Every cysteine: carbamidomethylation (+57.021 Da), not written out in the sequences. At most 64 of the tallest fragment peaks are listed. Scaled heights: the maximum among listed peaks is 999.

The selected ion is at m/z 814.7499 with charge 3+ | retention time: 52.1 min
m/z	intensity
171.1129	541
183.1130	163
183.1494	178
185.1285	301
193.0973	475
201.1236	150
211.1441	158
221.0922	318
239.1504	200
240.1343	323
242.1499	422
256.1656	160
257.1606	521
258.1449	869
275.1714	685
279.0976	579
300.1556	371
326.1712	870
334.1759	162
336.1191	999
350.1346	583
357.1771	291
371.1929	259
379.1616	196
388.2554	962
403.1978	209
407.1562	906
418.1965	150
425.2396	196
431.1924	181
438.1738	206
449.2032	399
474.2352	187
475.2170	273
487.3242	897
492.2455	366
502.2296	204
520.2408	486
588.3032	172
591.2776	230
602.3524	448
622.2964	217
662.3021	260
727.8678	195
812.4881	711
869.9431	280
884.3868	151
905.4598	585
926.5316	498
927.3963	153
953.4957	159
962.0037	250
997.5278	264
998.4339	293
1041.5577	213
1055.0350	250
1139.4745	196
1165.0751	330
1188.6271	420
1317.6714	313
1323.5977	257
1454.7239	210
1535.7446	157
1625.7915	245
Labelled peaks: y2 275.1714 | y3 388.2554 | y4 487.3242 | y5 602.3524 | y7 812.4881 | y8 926.5316 | y9 1041.5577 | y10 1188.6271 | y11 1317.6714 | y12 1454.7239 | y12(2+) 727.8678 | y14 1625.7915 | y15(2+) 869.9431 | y16(2+) 905.4598 | y17(2+) 962.0037 | y18(2+) 997.5278 | y19(2+) 1055.0350 | y21(2+) 1165.0751 | b2 171.1129 | b3 334.1759 | b4 449.2032 | b5 520.2408 | y2-H2O 257.1606 | y2-NH3 258.1449 | y17-NH3(2+) 953.4957 | b4-H2O 431.1924 | b5-H2O 502.2296 | a5 492.2455 | internal PL-CO 183.1494 | internal AI 185.1285 | internal GY-CO 193.0973 | internal PL 211.1441 | internal GY 221.0922 | internal LQ 242.1499 | internal AIA 256.1656 | internal YD 279.0976 | internal DAI 300.1556 | internal PLD 326.1712 | internal GYD 336.1191 | internal YDA 350.1346 | internal DAIA 371.1929 | internal GYDA 407.1562 | internal PLDV 425.2396 | internal GNHE 438.1738
Match: IGYDAIALGNHEFDNPLDVLQK
Estimated probability: 99%
Mods: none
Theoretical neutral mass: 2441.2227 Da
Backbone bonds with an ion: 18 of 21
Measured neutral mass: 2441.228 Da
Order not fixed by the main ion series: G9-N10, P16-L17, Q21-K22

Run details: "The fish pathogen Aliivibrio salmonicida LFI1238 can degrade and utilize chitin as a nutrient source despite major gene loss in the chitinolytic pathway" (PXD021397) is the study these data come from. Sampled organism(s): Aliivibrio salmonicida LFI1238. Experimental condition: strain: LFI1238; medium: minimal medium with 1% beta-chitin as sole carbon source; time: mid-exponential phase. The protease used was trypsin. Peptides were fragmented with HCD and the spectra were recorded on Q Exactive.